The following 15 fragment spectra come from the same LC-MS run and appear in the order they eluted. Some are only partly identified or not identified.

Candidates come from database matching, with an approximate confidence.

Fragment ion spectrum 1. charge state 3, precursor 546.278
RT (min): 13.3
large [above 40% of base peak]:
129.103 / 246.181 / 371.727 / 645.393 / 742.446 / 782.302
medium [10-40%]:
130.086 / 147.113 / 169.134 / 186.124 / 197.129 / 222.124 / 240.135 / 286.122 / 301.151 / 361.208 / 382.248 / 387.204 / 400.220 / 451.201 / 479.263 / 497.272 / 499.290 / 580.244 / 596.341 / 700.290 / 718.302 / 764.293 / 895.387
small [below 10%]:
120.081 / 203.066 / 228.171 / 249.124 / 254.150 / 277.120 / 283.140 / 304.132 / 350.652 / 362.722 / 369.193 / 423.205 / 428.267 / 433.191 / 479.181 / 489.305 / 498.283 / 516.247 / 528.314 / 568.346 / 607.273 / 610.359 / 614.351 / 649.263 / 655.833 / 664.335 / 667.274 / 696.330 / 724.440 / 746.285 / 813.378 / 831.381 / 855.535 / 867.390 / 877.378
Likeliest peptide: unassigned

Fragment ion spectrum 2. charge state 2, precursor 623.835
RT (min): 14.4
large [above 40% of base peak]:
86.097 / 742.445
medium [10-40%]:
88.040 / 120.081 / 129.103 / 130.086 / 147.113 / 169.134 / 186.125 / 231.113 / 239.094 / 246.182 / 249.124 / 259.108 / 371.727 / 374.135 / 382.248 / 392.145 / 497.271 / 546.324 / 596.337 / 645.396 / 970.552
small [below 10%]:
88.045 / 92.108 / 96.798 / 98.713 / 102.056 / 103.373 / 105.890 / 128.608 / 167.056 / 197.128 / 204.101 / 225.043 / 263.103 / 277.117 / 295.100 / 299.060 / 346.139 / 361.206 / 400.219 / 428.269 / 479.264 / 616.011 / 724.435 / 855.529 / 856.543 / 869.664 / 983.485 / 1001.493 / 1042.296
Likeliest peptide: unidentified

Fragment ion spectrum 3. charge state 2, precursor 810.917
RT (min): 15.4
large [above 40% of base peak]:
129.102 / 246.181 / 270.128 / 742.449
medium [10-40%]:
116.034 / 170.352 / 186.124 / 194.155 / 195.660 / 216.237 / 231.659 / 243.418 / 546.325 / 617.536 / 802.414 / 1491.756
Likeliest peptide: KFDFDHSPVGKDVK at M+2, about even
Peak assignments:
y(1)-H2O: 129.102
y(2): 246.181
y(5): 546.325
y(7): 742.449

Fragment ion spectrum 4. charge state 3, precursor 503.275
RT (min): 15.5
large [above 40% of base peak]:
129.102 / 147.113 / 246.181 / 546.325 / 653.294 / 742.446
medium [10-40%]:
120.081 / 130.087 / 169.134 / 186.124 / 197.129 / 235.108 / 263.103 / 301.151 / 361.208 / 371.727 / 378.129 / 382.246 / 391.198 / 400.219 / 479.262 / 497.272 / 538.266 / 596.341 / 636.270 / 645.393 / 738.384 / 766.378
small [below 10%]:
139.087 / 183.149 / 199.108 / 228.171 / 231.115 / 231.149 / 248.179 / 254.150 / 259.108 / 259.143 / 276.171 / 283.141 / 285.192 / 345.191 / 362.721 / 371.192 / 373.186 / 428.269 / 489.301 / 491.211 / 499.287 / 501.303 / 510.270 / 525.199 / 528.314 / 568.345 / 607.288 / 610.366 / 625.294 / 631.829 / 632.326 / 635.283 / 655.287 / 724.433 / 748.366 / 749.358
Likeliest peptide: none found

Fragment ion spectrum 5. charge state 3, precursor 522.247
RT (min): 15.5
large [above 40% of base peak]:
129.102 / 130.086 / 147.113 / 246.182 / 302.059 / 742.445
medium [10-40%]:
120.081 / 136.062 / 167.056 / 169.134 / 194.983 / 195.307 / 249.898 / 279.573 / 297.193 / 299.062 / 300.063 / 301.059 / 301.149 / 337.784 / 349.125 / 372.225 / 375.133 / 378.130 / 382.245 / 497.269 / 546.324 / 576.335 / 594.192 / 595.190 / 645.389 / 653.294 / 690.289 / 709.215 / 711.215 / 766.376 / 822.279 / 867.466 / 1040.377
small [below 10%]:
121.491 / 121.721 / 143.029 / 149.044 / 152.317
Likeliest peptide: KFDFDYFDSPVGK, about even
Peak assignments:
Imm-F: 120.081
y(1)-H2O: 129.102
y(1)-NH3: 130.086
y(1): 147.113
y(4)-H2O: 382.245
b(5): 653.294

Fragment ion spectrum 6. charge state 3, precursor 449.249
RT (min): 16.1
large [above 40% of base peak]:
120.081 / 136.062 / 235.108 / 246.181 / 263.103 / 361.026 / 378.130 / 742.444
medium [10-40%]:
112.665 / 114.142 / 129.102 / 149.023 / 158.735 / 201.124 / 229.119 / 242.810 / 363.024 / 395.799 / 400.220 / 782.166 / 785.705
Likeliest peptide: FDLDLPVGKDVK, more likely than not
Peak assignments:
Imm-F: 120.081
y(1)-H2O: 129.102
internal DL-CO: 201.124
internal DL: 229.119
a(2): 235.108
y(2): 246.181
b(2): 263.103
internal VGKD: 400.220
y(7): 742.444

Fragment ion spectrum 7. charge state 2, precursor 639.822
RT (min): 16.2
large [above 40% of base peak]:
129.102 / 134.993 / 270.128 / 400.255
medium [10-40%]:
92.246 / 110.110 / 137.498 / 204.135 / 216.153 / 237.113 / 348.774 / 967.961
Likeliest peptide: KFDFDHSPVGK at M+2, about even
Peak assignments:
y(1)-H2O: 129.102
y(2): 204.135
y(4): 400.255

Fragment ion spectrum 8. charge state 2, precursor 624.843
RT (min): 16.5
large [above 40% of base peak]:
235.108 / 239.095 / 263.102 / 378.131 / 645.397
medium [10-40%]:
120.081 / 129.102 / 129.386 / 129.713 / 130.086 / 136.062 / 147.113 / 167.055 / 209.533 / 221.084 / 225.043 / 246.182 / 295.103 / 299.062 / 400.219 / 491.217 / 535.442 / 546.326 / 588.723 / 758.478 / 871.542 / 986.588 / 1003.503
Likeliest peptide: DFDLLVGKDVK, more likely than not
Peak assignments:
Imm-F: 120.081
y(1)-H2O: 129.102
y(1)-NH3: 130.086
y(1): 147.113
a(2): 235.108
y(2): 246.182
b(2): 263.102
b(3): 378.131
internal VGKD: 400.219
b(4): 491.217
y(5): 546.326
y(6): 645.397
y(7): 758.478
y(9): 986.588
b(9): 1003.503

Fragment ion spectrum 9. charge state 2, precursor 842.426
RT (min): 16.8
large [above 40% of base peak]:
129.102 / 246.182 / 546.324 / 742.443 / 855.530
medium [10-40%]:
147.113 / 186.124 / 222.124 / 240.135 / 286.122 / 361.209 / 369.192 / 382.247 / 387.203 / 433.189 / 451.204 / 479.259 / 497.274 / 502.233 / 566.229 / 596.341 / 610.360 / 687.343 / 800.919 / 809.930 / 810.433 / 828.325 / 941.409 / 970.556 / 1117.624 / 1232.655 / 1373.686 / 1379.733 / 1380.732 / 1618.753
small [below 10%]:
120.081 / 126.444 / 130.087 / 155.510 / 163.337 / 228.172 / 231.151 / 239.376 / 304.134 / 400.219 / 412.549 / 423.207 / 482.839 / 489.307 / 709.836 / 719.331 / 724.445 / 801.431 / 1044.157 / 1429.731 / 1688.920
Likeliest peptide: [Formyl]-M[Oxidation]KFDFDTILPWVK, highly likely
Modified residues: formylation on the N-terminus and oxidation on M1
Molecular formula: C81H118N16O21S
Intensity explained: 36%
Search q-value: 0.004
Peak assignments:
Imm-F: 120.081
y(1)-H2O: 129.102
y(1)-NH3: 130.087
y(1): 147.113
y(2)-H2O: 228.172
b(2)-CH4SO: 240.135
y(2): 246.182
b(2)-H2O: 286.122
b(2): 304.134
b(3)-CH4SO: 387.203
a(3): 423.207
b(3)-H2O: 433.189
b(3): 451.204
b(4)-CH4SO: 502.233
b(4): 566.229
parent-CH4SO++: 810.433
b(6): 828.325
y(11): 1380.732

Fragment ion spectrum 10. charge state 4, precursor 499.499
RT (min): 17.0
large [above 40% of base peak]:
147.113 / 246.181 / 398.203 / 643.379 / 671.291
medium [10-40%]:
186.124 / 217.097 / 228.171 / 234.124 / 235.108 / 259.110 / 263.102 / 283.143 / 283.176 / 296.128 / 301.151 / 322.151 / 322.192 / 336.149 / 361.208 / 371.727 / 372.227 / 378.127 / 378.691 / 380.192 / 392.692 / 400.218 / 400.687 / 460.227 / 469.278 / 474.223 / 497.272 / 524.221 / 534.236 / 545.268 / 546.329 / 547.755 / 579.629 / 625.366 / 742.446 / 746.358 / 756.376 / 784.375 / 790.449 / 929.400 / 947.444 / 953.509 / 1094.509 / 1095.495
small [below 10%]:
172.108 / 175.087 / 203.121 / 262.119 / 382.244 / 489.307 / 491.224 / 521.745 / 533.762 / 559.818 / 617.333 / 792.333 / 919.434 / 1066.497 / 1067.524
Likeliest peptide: [Formyl]-MVFDDRHIYFPGKDVK, highly likely
Modified residues: formylation on the N-terminus
Molecular formula: C92H135N23O25S
Intensity explained: 47%
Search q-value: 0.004
Peak assignments:
y(1): 147.113
y(2)-H2O: 228.171
y(2): 246.181
b(2): 259.110
internal PGK: 283.176
internal GKD: 301.151
y(6)++: 322.192
y(3): 361.208
internal FDD: 378.127
internal PGKD: 398.203
internal GKDV: 400.218
y(4): 489.307
internal PGKDV: 497.272
b(8)++: 521.745
internal DDRH: 524.221
y(5): 546.329
y(14)+++: 579.629
y(6)-H2O: 625.366
y(6): 643.379
y(7): 790.449
b(6): 792.333
b(7): 929.400
y(8): 953.509

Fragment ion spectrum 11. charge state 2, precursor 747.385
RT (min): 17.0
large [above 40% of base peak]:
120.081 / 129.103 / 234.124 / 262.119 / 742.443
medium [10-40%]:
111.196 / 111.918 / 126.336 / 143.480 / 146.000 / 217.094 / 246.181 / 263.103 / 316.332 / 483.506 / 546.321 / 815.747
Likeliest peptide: FDFDNLPVGKDVK, highly likely
Modified residues: none
Molecular formula: C69H104N16O21
Intensity explained: 48%
Peak assignments:
Imm-F: 120.081
y(1)-H2O: 129.103
y(2): 246.181
b(2): 263.103
y(5): 546.321
y(7): 742.443

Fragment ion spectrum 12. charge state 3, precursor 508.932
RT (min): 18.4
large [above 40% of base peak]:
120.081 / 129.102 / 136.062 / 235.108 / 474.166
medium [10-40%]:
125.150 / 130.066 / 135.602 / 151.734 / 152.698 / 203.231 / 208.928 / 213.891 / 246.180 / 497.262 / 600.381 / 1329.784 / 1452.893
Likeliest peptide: KFDFDEPVGKDVK at M+1, about even
Peak assignments:
Imm-F: 120.081
y(1)-H2O: 129.102
y(2): 246.180

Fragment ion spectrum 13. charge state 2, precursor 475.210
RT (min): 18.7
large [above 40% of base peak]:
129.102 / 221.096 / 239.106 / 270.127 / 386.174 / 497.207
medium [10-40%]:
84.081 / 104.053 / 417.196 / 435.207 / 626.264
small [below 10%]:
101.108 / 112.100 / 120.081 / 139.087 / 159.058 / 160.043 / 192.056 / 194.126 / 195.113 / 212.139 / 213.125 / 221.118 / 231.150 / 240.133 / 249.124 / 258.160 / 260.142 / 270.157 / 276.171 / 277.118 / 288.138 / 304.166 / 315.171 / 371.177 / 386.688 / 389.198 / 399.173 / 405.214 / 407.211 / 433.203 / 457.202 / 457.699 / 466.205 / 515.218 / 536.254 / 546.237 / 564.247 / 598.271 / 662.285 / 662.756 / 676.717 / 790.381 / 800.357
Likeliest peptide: unassigned

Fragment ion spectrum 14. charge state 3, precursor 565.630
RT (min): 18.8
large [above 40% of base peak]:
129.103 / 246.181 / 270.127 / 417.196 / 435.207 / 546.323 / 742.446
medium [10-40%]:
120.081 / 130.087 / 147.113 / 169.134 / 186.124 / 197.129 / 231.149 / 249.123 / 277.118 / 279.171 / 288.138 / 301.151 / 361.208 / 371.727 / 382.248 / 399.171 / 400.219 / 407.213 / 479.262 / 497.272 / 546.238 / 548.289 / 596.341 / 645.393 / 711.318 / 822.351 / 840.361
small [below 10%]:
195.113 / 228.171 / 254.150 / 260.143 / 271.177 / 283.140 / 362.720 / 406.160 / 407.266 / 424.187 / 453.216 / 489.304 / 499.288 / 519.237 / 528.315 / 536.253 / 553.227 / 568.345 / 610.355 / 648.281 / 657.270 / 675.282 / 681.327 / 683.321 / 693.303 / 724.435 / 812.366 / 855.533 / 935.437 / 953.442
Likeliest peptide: KFDFDADLPVGKDVK at M+1, highly likely
Modified residues: none
Molecular formula: C78H120N18O24
Intensity explained: 50%
Peak assignments:
Imm-F: 120.081
y(1)-H2O: 129.103
y(1)-NH3: 130.087
y(1): 147.113
y(2)-H2O: 228.171
y(2): 246.181
internal PVG: 254.150
internal GKD: 301.151
y(3): 361.208
y(7)-H2O++: 362.720
y(7)++: 371.727
internal PVGK: 382.248
internal VGKD: 400.219
y(4): 489.304
internal PVGKD: 497.272
y(5)-H2O: 528.315
y(5): 546.323
internal PVGKDV: 596.341
y(6): 645.393
y(7)-H2O: 724.435
y(7): 742.446
y(8): 855.533

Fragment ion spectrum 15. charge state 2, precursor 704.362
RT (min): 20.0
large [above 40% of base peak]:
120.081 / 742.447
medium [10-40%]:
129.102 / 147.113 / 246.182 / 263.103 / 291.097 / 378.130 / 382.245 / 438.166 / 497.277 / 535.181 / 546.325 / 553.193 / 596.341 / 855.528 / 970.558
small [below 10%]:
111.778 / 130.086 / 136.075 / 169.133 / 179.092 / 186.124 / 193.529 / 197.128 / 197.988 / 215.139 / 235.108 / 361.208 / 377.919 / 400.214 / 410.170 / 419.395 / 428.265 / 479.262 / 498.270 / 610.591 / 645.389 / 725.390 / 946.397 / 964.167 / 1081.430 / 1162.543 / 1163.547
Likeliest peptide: [Formyl]-FDFDLPVGKDVK, highly likely
Modified residues: formylation on the N-terminus
Molecular formula: C66H98N14O20
Intensity explained: 83%
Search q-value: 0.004
Peak assignments:
Imm-F: 120.081
y(1)-H2O: 129.102
y(1)-NH3: 130.086
y(1): 147.113
internal PV-CO: 169.133
internal GK: 186.124
internal PV: 197.128
y(2): 246.182
a(2): 263.103
b(2): 291.097
y(3): 361.208
internal DFD: 378.130
internal PVGK: 382.245
a(3): 410.170
y(8)++: 428.265
b(3): 438.166
b(4)-H2O: 535.181
y(5): 546.325
b(4): 553.193
internal PVGKDV: 596.341
y(6): 645.389
y(7): 742.447
y(8): 855.528
y(9): 970.558
b(10): 1162.543
b(10) isotope: 1163.547

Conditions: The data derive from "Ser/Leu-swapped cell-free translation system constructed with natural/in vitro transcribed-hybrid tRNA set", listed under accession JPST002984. The sample: organism: none (cell-free translation system, Escherichia coli components); material: cell-free translation products (peptides). The proteins underwent trypsin digestion. Acquired on Q Exactive with HCD.